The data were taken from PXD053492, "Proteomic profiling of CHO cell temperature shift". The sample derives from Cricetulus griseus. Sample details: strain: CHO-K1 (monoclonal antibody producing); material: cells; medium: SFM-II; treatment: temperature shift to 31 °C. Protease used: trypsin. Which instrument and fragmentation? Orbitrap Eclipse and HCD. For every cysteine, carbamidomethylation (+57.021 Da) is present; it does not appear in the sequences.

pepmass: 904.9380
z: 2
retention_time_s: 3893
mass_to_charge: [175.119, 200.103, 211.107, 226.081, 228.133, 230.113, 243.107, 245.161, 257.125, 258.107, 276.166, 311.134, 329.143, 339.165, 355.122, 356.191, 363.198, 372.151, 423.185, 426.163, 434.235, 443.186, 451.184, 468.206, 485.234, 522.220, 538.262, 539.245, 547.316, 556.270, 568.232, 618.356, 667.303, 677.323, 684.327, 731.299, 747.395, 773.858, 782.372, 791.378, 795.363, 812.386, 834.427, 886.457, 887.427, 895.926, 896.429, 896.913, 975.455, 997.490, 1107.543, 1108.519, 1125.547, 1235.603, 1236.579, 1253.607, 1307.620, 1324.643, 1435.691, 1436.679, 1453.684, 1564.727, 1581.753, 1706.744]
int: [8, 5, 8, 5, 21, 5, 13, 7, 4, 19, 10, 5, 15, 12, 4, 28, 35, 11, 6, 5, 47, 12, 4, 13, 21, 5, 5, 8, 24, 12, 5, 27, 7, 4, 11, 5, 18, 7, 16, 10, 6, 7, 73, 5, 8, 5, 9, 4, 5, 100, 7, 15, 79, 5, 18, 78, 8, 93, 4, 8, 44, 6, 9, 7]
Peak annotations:
997.490,y(9)
1324.643,y(12)
1125.547,y(10)
1253.607,y(11)
834.427,y(8)
434.235,y(4)
1453.684,y(13)
363.198,y(3)
356.191,b(3)
618.356,y(6)
547.316,y(5)
485.234,b(4)
228.133,b(2)
258.107,QE internal
1236.579,y(11)-NH3
747.395,y(7)
782.372,y(14)-H2O++
1108.519,y(10)-NH3
329.143,QEA internal
243.107,NQ internal
468.206,b(4)-NH3
556.270,b(5)
339.165,b(3)-NH3
443.186,NQEA internal
372.151,NQE internal
684.327,b(6)
791.378,y(14)++
276.166,y(2)
1581.753,y(14)
896.429,prec-NH3++
539.245,b(5)-NH3
175.119,y(1)
211.107,b(2)-NH3
1307.620,y(12)-NH3
1107.543,y(10)-H2O
812.386,b(7)
667.303,b(6)-NH3
1564.727,y(14)-NH3
795.363,b(7)-NH3
895.926,prec-H2O++
230.113,QE-CO internal
200.103,AQ internal
975.455,b(8)
311.134,QEA-H2O internal
1235.603,y(11)-H2O
538.262,b(5)-H2O
1435.691,y(13)-H2O
257.125,QQ internal
Interpretation: LNQEAQQYSEALASTR
Confidence: 99%
Chemical formula: C75H121N23O29; Precursor error: -4.8 ppm; Share of listed intensity explained: 92%; Cleavages seen: 14 of 15; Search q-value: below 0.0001; Measured neutral mass: 1807.861 Da; Order taken from the database: L1-N2